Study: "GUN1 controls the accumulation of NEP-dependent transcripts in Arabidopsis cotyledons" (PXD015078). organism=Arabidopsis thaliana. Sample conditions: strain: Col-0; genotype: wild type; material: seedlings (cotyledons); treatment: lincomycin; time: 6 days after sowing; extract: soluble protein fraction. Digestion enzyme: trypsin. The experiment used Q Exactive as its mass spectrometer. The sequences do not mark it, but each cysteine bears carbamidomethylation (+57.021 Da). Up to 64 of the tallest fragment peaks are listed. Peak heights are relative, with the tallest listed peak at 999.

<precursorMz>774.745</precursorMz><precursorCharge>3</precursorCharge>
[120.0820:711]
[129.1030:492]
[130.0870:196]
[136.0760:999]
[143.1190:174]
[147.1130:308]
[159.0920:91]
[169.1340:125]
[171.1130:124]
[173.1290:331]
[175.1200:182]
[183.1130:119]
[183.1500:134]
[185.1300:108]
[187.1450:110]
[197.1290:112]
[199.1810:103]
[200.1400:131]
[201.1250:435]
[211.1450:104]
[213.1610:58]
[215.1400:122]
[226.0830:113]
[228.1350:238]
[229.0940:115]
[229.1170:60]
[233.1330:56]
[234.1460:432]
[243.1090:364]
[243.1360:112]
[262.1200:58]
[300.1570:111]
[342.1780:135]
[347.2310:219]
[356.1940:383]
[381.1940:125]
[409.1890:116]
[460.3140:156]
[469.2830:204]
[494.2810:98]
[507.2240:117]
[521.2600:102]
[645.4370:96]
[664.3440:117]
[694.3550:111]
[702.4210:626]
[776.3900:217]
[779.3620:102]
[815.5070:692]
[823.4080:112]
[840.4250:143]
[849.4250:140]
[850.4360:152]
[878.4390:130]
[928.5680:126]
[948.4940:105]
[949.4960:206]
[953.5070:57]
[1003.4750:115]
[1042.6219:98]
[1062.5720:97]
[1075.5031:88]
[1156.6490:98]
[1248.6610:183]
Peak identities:
147.1130 → y1
234.1460 → y2
347.2310 → y3
460.3140 → y4
702.4210 → y6
815.5070 → y7
928.5680 → y8
1042.6219 → y9
1156.6490 → y10
228.1350 → b3
342.1780 → b4
840.4250 → b9
1003.4750 → b10
129.1030 → y1-H2O
130.0870 → y1-NH3
694.3550 → b8-NH3
823.4080 → b9-NH3
200.1400 → a3
300.1570 → internal GIE
356.1940 → internal INQ
136.0760 → imm(Y)
First choice: GGINQAGIEYYNNLINQLISK
Match confidence: 0.99
PTMs: none
Monoisotopic mass: 2321.2016 Da
Intensity explained: 48%
Bonds covered: 13 of 20